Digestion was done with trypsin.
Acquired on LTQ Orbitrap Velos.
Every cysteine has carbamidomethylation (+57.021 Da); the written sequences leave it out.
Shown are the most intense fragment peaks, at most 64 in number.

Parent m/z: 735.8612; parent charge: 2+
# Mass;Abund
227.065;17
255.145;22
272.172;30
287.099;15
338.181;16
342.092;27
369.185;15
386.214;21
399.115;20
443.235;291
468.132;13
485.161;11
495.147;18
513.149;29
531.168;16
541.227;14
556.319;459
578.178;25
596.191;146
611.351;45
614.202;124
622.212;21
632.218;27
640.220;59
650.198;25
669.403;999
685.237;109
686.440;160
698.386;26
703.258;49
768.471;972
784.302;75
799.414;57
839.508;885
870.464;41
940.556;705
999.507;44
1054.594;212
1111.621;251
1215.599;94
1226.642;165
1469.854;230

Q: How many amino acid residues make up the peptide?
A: A total of 14 residues.

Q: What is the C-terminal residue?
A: It is arginine (R).

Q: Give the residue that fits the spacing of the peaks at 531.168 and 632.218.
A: The spacing comes out at 101.050. That corresponds to threonine (T), residue mass 101.048.

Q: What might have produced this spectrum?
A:
1. EDDGNTAVIIGNPR [0.99]

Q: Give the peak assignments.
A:
669.403  y6
768.471  y7
839.508  y8
940.556  y9
556.319  y5
443.235  y4
1111.621  y11
1054.594  y10
1226.642  y12
614.202  b6-H2O
685.237  b7-H2O
784.302  b8-H2O
703.258  b7
272.172  y2
342.092  b3-H2O
632.218  b6
255.145  y2-NH3
386.214  y3
399.115  b4-H2O
227.065  b2-H2O
531.168  b5
287.099  DGN internal
369.185  y3-NH3

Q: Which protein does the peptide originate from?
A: phenylalanine--tRNA ligase (LOC112272883, A0A2K1IY99), residues 430 to 443.

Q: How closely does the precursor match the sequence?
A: Against the calculated m/z of 735.8628, the error is -2.2 ppm.